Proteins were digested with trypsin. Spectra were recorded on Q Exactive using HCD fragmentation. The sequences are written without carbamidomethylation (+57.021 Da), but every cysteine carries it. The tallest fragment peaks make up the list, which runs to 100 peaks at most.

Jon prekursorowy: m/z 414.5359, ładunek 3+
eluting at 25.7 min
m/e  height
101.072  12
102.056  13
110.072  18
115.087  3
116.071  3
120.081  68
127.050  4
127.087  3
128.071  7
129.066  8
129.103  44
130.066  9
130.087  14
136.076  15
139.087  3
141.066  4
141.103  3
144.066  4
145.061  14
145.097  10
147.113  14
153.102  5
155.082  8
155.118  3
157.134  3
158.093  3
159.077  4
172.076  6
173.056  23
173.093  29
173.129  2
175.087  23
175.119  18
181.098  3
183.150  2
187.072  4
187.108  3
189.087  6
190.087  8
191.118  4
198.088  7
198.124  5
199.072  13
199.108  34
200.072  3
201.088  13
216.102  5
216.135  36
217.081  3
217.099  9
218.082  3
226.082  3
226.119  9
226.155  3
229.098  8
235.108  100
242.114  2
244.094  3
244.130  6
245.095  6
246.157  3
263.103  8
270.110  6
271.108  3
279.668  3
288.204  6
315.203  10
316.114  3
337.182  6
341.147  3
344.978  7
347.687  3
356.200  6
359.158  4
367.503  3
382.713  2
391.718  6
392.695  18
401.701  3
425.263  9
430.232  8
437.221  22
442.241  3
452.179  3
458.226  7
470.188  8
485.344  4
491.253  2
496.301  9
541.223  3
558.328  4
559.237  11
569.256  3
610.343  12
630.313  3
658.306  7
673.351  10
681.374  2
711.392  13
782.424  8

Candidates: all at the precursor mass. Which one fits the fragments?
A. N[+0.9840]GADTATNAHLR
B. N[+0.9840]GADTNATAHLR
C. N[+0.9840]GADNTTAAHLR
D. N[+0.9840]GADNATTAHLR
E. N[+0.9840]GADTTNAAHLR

Answer: A

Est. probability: 98%
Annotation: {"110.072": "immonium H", "145.061": "a2", "158.093": "y1-NH3", "173.056": "b2", "175.119": "y1", "216.102": "a3", "226.082": "b3-H2O", "244.094": "b3", "288.204": "y2", "347.687": "y6-NH3++", "356.200": "y6++", "382.713": "y7-H2O++", "391.718": "y7++", "425.263": "y3", "442.241": "y8++", "496.301": "y4", "610.343": "y5", "711.392": "y6", "782.424": "y7"}